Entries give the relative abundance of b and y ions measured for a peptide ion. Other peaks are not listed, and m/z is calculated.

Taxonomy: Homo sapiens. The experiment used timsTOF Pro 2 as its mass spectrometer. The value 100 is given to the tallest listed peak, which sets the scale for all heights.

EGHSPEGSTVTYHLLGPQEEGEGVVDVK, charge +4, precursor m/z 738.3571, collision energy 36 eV
<246.181, 19> <y2>; <324.130, 31> <b3>; <361.208, 35> <y3>; <373.208, 41> <y7++>; <411.162, 28> <b4>; <460.277, 100> <y4>; <491.217, 21> <b10++>; <559.345, 17> <y5>; <594.791, 40> <y11++>; <616.366, 56> <y6>;
<623.273, 39> <b12++>; <637.258, 38> <b6>; <671.828, 28> <y13++>; <691.802, 48> <b13++>; <694.279, 24> <b7>; <728.370, 6> <y14++>; <745.409, 6> <y7>; <748.344, 41> <b14++>; <781.311, 24> <b8>; <802.430, 40> <y8>;
<804.886, 31> <b15++>; <833.397, 36> <b16++>; <882.359, 25> <b9>; <931.473, 37> <y9>; <934.973, 36> <y17++>; <981.427, 23> <b10>; <985.497, 27> <y18++>; <1010.474, 44> <b19++>; <1035.031, 38> <y19++>; <1060.516, 5> <y10>;
<1074.995, 36> <b20++>; <1085.555, 20> <y20++>; <1245.538, 5> <b12>; <1342.649, 27> <y13>; <1382.597, 5> <b13>

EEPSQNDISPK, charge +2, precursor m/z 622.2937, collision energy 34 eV
<331.198, 71> <y3>; <444.282, 85> <y4>; <673.352, 100> <y6>; <801.410, 85> <y7>; <888.442, 84> <y8>; <985.495, 61> <y9>

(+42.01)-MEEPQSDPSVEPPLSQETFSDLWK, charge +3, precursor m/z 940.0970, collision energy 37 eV
<303.101, 69> <b2>; <333.192, 100> <y2>; <432.144, 57> <b3>; <529.196, 38> <b4>; <561.303, 49> <y4>; <648.335, 49> <y5>; <657.255, 7> <b5>; <725.864, 23> <y12++>; <744.287, 31> <b6>; <774.391, 91> <y13++>;
<795.404, 38> <y6>; <838.912, 47> <y14++>; <859.314, 41> <b7>; <896.451, 16> <y7>; <956.367, 24> <b8>; <980.489, 38> <y17++>; <1025.494, 33> <y8>; <1038.002, 46> <y18++>; <1142.467, 15> <b10>; <1153.552, 40> <y9>;
<1194.074, 29> <y21++>; <1240.584, 26> <y10>; <1258.595, 6> <y22++>; <1271.510, 28> <b11>; <1450.721, 6> <y12>; <1547.774, 40> <y13>

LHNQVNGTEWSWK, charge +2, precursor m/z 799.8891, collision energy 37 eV
<251.150, 60> <b2>; <420.224, 48> <y3>; <493.252, 100> <b4>; <592.320, 75> <b5>; <606.303, 56> <y4>; <735.346, 68> <y5>; <836.394, 29> <y6>; <893.415, 21> <y7>

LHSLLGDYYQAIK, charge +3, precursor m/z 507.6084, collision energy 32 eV
<251.150, 66> <b2>; <331.234, 19> <y3>; <338.182, 100> <b3>; <451.266, 94> <b4>; <459.293, 45> <y4>; <564.350, 26> <b5>; <621.372, 11> <b6>; <622.356, 74> <y5>; <736.399, 40> <b7>; <785.419, 26> <y6>;
<899.462, 31> <b8>; <900.446, 23> <y7>; <957.468, 12> <y8>

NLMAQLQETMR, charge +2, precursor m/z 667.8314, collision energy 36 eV
<306.159, 32> <y2>; <359.175, 73> <b3>; <407.207, 73> <y3>; <430.212, 25> <b4>; <536.250, 52> <y4>; <664.308, 44> <y5>; <777.392, 34> <y6>; <905.451, 43> <y7>; <976.488, 42> <y8>; <1107.529, 100> <y9>

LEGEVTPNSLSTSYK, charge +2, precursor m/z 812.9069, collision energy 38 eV
<243.134, 69> <b2>; <300.155, 67> <b3>; <310.176, 100> <y2>; <397.208, 38> <y3>; <429.198, 57> <b4>; <498.256, 45> <y4>; <528.266, 92> <b5>; <585.288, 79> <y5>; <629.314, 50> <b6>; <698.372, 72> <y6>;
<726.367, 93> <b7>; <785.404, 82> <y7>; <899.447, 52> <y8>; <927.442, 45> <b9>; <996.500, 80> <y9>; <1097.547, 86> <y10>; <1127.558, 61> <b11>; <1196.616, 44> <y11>; <1325.658, 26> <y12>; <1382.680, 11> <y13>

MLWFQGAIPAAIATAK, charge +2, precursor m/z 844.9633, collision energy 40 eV
<218.150, 27> <y2>; <245.132, 24> <b2>; <319.198, 39> <y3>; <390.235, 99> <y4>; <431.211, 74> <b3>; <503.319, 20> <y5>; <574.356, 22> <y6>; <578.280, 24> <b4>; <645.393, 21> <y7>; <706.338, 29> <b5>;
<742.446, 95> <y8>; <763.360, 28> <b6>; <834.397, 53> <b7>; <855.530, 100> <y9>; <926.567, 28> <y10>; <947.481, 15> <b8>; <983.588, 85> <y11>; <1111.647, 79> <y12>; <1115.571, 3> <b10>; <1186.608, 28> <b11>;
<1258.715, 29> <y13>; <1444.795, 18> <y14>